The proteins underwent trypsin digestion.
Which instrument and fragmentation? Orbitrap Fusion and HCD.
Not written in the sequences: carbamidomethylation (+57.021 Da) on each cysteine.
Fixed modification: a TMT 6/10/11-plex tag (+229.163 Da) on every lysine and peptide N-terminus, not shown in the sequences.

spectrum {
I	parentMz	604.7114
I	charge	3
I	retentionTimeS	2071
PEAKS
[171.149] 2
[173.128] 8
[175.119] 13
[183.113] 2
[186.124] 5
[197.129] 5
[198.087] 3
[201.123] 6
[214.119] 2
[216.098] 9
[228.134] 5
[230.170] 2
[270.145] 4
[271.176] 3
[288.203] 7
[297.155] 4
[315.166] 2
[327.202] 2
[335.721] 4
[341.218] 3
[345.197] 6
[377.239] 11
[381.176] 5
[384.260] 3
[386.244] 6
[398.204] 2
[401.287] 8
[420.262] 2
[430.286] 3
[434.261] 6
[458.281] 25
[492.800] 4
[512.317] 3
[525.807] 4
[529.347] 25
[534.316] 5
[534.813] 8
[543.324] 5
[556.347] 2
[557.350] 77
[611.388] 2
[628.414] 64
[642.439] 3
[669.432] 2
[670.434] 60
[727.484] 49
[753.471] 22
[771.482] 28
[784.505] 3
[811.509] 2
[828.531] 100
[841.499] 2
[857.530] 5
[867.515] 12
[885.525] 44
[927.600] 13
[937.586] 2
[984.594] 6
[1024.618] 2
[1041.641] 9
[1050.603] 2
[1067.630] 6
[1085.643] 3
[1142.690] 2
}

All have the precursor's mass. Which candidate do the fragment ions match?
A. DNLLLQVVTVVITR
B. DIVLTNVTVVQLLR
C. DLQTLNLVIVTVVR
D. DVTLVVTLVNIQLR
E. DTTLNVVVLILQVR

Chosen: B (DIVLTNVTVVQLLR). How many b and y ions match? 2 for A, 18 for B, 3 for C, 4 for D and 3 for E.

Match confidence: 0.99
Peak assignments:
- 828.53: y7
- 557.35: b3
- 628.41: y5
- 670.43: b4
- 727.48: y6
- 885.53: b6
- 771.48: b5
- 529.35: y4
- 458.28: b2
- 753.47: b5-H2O
- 927.60: y8
- 175.12: y1
- 867.52: b6-H2O
- 1041.64: y9
- 216.10: internal TN
- 173.13: internal VT-CO
- 401.29: y3
- 288.20: y2
- 345.20: b1
- 984.59: b7
- 1067.63: b8-H2O
- 201.12: internal VT
- 857.53: a6
- 186.12: internal NV-CO
- 228.13: internal VQ
- 297.16: internal TNV-H2O
- 512.32: y4-NH3
- 198.09: internal TN-H2O
- 430.29: a2
- 642.44: a4
- 384.26: y3-NH3
- 341.22: internal VQL
- 271.18: y2-NH3
- 1085.64: b8
- 1142.69: y10
- 315.17: internal TNV
- 1024.62: y9-NH3
- 327.20: internal VVQ
- 230.17: cleaved tag
- 183.11: internal VT-H2O
- 811.51: y7-NH3
- 611.39: y5-NH3
- 214.12: internal NV